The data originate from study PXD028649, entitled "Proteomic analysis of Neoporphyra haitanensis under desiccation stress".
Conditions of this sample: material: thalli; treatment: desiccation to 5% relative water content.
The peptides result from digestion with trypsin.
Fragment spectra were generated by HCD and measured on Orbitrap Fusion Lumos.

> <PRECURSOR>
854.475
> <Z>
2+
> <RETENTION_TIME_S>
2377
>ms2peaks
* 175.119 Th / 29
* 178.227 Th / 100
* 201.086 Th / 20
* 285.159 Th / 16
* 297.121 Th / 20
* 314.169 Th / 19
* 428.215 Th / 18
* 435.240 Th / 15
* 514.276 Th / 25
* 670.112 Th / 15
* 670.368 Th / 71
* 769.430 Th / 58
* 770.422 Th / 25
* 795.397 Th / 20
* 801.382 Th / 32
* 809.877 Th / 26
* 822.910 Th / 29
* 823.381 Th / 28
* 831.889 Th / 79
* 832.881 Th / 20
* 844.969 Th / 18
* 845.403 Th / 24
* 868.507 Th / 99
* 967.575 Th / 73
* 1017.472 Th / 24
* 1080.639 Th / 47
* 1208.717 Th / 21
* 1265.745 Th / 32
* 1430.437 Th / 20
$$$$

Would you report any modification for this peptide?
No modifications to list.

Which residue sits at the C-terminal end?
N (asparagine).

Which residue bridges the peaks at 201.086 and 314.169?
The residue mass of leucine or isoleucine (L/I) is 113.084, which matches the gap of 113.083.

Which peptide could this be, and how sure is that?
AEIEGQLVVVGVGARPN (99%)

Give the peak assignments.
201.086 b2; 285.159 int(GVGA); 314.169 b3; 428.215 int(IEGQ); 514.276 y5; 670.368 y7; 769.430 y8; 868.507 y9; 967.575 y10; 1080.639 y11; 1208.717 y12; 1265.745 y13

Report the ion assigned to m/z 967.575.
What appears at m/z 967.575 is y10, namely the last 10 residues (VVVGVGARPN), charge 1+.

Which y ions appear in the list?
y5, y7, y8, y9, y10, y11, y12 and y13.

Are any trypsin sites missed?
No site was missed.

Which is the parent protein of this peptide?
MDAR (A0A0A7TUT8), residues 302 to 318.